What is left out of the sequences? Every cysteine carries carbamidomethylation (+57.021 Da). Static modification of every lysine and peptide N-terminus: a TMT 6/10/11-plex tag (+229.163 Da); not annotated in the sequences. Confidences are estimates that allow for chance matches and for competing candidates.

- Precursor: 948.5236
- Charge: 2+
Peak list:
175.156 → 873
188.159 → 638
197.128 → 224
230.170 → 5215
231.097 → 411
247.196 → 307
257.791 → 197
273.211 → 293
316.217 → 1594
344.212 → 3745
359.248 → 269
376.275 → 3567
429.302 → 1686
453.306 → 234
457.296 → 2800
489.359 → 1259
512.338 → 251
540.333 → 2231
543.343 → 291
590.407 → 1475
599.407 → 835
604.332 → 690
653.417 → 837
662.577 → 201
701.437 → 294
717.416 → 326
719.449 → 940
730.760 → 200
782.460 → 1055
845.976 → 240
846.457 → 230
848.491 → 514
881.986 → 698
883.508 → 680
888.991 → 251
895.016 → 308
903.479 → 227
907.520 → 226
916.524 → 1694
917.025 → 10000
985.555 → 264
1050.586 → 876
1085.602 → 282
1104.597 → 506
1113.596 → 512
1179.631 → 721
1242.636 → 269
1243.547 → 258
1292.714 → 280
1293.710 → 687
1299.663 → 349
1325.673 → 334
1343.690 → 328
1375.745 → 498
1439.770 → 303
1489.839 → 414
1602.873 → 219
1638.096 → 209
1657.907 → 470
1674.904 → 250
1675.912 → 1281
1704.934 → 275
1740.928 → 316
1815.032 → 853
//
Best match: NLM[Oxidation]IETTEETIK (high)
Share of listed intensity explained: 59%
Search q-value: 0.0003
Source protein: RNA-binding protein 47 (Rbm47, Q91WT8)
Protein positions: 252-263
Measured neutral mass: 1895.033 Da
Stretches of unproven order: none
Matched peaks: 376.275 (y1), 489.359 (y2), 590.407 (y3), 719.449 (y4), 848.491 (y5), 1050.586 (y7), 1179.631 (y8), 1292.714 (y9), 344.212 (b1), 457.296 (b2), 604.332 (b3), 717.416 (b4), 846.457 (b5), 359.248 (y1-17), 701.437 (y4-18), 1375.745 (y10-64), 540.333 (b3-64), 653.417 (b4-64), 782.460 (b5-64), 883.508 (b6-64), 1113.596 (b8-64), 1242.636 (b9-64), 1343.690 (b10-64), 316.217 (a1), 429.302 (a2), 916.524 (precursor-64(2+)), 230.170 (tag ion)

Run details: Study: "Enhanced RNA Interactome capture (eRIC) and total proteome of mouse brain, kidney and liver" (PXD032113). Sample origin: Mus musculus. Sample details: strain: C57BL/6J; genotype: wild type. The peptides result from digestion with trypsin. Recorded on Orbitrap Fusion Lumos.